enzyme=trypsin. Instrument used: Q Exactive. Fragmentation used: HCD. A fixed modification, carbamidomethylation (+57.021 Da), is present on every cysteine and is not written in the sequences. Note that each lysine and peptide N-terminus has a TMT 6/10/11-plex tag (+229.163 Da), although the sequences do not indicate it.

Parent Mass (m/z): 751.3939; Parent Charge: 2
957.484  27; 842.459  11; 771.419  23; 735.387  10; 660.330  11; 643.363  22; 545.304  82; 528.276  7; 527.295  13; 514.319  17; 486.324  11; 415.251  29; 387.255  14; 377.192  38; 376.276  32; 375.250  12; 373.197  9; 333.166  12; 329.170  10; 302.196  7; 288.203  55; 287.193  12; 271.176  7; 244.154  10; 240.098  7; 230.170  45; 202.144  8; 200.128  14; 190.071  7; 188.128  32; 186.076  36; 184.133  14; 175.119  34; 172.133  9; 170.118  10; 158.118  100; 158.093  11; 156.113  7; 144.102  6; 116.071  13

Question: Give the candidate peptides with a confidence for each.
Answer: GQVEQAN(deam)QELR (prob. 99%)

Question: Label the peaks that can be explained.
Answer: y4 (545.304), y2 (288.203), tag ion (230.170), y1 (175.119), b2 (415.251), b7 (957.484), b5 (771.419), b4 (643.363), b3 (514.319), a2 (387.255), y4-H2O (527.295), b1 (287.193), b6 (842.459), a3 (486.324), y1-NH3 (158.093), y5 (660.330), y2-NH3 (271.176), y4-NH3 (528.276)

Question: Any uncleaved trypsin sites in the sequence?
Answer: None present.

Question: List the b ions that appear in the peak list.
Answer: b1, b2, b3, b4, b5, b6 and b7.

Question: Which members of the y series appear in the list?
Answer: y1, y2, y4 and y5.